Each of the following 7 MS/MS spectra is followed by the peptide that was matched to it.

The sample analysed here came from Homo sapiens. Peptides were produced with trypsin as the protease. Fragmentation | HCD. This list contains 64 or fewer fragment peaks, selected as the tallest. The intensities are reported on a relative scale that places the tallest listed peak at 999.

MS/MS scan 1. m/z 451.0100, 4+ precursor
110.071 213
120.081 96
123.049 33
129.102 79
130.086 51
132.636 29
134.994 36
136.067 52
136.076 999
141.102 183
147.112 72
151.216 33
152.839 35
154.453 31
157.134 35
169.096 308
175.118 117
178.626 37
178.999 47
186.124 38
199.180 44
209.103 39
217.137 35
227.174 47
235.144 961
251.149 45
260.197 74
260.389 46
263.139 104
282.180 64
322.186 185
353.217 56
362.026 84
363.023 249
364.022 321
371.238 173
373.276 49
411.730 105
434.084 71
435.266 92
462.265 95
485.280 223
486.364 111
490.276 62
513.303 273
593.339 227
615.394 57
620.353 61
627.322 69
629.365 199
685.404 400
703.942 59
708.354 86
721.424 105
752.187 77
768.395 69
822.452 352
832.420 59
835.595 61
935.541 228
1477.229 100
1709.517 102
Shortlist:
1. YVPAIAHLIHSLNPVR picked at isotope +1	90%
Explained intensity: 66%
Ion assignments:
imm Y: 136.076
a2: 235.144
y6: 685.404
y7: 822.452
int. PA: 169.096
y14^3: 513.303
y8: 935.541
y10^2: 593.339
y4: 485.280
imm H: 110.071
int. IAH: 322.186
int. PA-28: 141.102
y3: 371.238
y1: 175.118
y7^2: 411.730
b2: 263.139
int. IAHL: 435.266
int. PAI: 282.180
int. PAIAH: 490.276
y11-17^2: 620.353
int. PAIA: 353.217
int. LI: 227.174
int. HL: 251.149
int. LI-28: 199.180
int. AH: 209.103
y3^2: 186.124

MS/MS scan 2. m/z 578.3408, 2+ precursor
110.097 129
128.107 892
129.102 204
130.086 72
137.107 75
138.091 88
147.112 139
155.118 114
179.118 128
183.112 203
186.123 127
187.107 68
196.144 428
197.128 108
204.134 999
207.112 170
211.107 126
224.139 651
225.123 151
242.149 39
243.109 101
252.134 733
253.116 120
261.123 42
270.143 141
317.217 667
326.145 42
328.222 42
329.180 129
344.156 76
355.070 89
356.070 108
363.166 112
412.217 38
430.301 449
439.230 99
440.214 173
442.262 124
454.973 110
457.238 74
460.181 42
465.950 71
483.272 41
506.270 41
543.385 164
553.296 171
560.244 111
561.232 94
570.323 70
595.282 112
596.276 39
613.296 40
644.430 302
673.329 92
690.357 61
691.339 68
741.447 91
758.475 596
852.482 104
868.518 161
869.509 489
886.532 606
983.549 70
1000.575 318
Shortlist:
1. [+42.0106]-LNQNTLLLGK	99%
Explained intensity: 66%
Ion assignments:
y2: 204.134
a1: 128.107
b2-18: 252.134
y3: 317.217
y8: 886.532
y7: 758.475
y8-17: 869.509
y4: 430.301
y9: 1000.575
y6: 644.430
y1-18: 129.102
y5: 543.385
y8-18: 868.518
b2: 270.143
y1: 147.112
int. NTL: 329.180
y2-18: 186.123
int. NTLL: 442.262
b2-17: 253.116
b5-18: 595.282
int. NQ: 243.109
y7-17: 741.447
int. QNT: 344.156
int. QNTL: 457.238
y1-17: 130.086
y9-17: 983.549
y2-17: 187.107
int. TLL: 328.222
int. QNT-18: 326.145
b5: 613.296
a2: 242.149

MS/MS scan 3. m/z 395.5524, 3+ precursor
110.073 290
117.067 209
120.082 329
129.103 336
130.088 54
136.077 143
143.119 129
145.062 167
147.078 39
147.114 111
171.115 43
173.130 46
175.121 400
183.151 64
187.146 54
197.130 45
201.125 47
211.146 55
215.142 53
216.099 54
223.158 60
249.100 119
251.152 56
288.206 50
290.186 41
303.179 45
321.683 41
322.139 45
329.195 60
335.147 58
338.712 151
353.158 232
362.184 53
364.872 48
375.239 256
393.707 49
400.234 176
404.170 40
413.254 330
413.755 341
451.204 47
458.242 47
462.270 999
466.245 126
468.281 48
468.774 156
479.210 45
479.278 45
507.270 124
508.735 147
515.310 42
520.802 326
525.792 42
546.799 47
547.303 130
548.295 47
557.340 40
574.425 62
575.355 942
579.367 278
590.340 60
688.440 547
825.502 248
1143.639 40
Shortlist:
1. GSSQHILSSLR	99%
Explained intensity: 63%
Ion assignments:
y4: 462.270
y5: 575.355
y6: 688.440
y1: 175.121
y7^2+i: 413.755
y7^2: 413.254
y9^2: 520.802
imm H: 110.073
y3: 375.239
y7: 825.502
int. SQH: 353.158
a2: 117.067
b2: 145.062
y8-17^2: 468.774
int. SQHI: 466.245
int. HI-28: 223.158
int. SQH-18: 335.147
int. HI: 251.152
int. SQ: 216.099
y2: 288.206
y8-18^2: 468.281
int. LS: 201.125
int. LS-28: 173.130

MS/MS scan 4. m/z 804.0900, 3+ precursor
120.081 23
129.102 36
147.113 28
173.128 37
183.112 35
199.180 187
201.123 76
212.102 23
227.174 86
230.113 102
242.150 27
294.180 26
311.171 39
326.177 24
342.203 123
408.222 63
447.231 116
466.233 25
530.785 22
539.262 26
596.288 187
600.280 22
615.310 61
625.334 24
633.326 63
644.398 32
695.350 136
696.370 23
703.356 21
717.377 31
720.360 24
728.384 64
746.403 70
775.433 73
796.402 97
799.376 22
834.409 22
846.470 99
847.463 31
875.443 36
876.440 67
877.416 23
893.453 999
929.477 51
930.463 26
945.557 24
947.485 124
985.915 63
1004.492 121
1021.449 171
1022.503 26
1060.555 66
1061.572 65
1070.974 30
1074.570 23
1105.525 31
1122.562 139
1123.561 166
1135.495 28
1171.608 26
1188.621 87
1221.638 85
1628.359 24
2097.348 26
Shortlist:
1. LLDFGSLSNLQVTQPTVGMNFK picked at isotope +1	90%
Explained intensity: 79%
Ion assignments:
y8: 893.453
a2: 199.180
y5: 596.288
y10+i: 1123.561
y10: 1122.562
y6: 695.350
b9: 947.485
b3: 342.203
y9-17: 1004.492
y8^2: 447.231
int. TQ: 230.113
y7: 796.402
b11: 1188.621
b2: 227.174
y11: 1221.638
int. SL: 201.123
b7: 746.403
y8-17: 876.440
b10: 1060.555
b7-18: 728.384
y3: 408.222
b6: 633.326
b6-18: 615.310
b9-18: 929.477
int. SL-28: 173.128
y8-18: 875.443
y1-18: 129.102
int. SL-18: 183.112
y10-17: 1105.525
y1: 147.113
int. LQ: 242.150
y4: 539.262
y2: 294.180
b9-17: 930.463
b11-17: 1171.608
imm F: 120.081
int. TQ-18: 212.102
int. PTVGMN: 600.280

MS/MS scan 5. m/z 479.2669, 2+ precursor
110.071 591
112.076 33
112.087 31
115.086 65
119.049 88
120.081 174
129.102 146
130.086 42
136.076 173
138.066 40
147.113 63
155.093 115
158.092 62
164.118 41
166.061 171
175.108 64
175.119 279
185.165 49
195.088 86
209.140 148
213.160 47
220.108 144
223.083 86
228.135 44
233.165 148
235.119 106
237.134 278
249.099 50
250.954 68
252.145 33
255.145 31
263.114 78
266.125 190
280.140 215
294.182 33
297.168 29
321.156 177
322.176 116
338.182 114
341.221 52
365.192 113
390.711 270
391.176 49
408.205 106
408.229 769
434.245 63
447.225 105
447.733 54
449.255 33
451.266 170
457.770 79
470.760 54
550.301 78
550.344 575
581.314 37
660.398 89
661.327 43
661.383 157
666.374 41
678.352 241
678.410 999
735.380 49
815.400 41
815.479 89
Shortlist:
1. [+43.0058]-VHQVLYR	99%
Explained intensity: 33%
Ion assignments:
y6^2: 408.229
imm H: 110.071
y1: 175.119
b2: 280.140
y2-17: 321.156
imm Y: 136.076
y3: 451.266
y2: 338.182
int. HQV: 365.192
a1: 115.086
y1-17: 158.092
int. QVL: 341.221
b3-17: 391.176
a2: 252.145
imm R-17: 112.087

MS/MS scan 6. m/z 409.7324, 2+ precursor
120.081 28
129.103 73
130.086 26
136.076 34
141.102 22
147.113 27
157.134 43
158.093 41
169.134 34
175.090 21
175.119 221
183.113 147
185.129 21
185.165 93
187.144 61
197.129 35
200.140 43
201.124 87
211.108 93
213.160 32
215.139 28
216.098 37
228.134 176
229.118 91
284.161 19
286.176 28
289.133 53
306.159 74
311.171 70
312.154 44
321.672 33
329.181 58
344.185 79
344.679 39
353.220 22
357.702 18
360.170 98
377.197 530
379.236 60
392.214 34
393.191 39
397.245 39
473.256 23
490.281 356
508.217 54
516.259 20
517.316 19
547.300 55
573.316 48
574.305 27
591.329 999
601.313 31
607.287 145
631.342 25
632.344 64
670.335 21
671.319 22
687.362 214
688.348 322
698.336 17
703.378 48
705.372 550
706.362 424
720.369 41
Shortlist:
1. INTIAMR	99%
Explained intensity: 69%
Ion assignments:
y5: 591.329
y6: 705.372
y3: 377.197
y4: 490.281
y6-17: 688.348
y1: 175.119
y6-18: 687.362
b2: 228.134
y3-17: 360.170
b2-17: 211.108
y6-18^2: 344.185
y2: 306.159
b3-18: 311.171
int. TI-28: 187.144
b3: 329.181
y2-17: 289.133
y5-18: 573.316
b3-17: 312.154
int. IA-28: 157.134
a2: 200.140
y1-17: 158.093
y6-17^2: 344.679
int. NT: 216.098
int. TI-18: 197.129
int. TI: 215.139
int. TIA: 286.176
y5-17: 574.305
y4-17: 473.256
int. IA: 185.129

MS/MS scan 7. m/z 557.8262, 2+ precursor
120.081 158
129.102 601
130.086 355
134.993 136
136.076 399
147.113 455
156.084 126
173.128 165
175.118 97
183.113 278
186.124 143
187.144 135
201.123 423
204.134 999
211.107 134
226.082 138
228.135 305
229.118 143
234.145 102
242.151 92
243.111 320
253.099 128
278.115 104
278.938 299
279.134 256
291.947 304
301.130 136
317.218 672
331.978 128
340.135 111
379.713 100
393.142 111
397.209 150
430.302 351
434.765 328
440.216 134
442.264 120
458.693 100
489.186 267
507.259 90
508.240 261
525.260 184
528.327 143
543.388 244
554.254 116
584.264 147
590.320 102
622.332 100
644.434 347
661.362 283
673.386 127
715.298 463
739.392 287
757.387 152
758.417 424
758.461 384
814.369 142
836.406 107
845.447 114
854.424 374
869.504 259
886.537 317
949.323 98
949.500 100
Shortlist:
1. LN[+0.9840]QNTLLLGK	90%
Explained intensity: 40%
Ion assignments:
y2: 204.134
y3: 317.218
y1-18: 129.102
y1: 147.113
a2: 201.123
y1-17: 130.086
y4: 430.302
y6: 644.434
y8-18^2: 434.765
y8: 886.537
y8-17: 869.504
y5: 543.388
y2-18: 186.124
b2: 229.118
b2-18: 211.107
int. NTLL: 442.264
b5-18: 554.254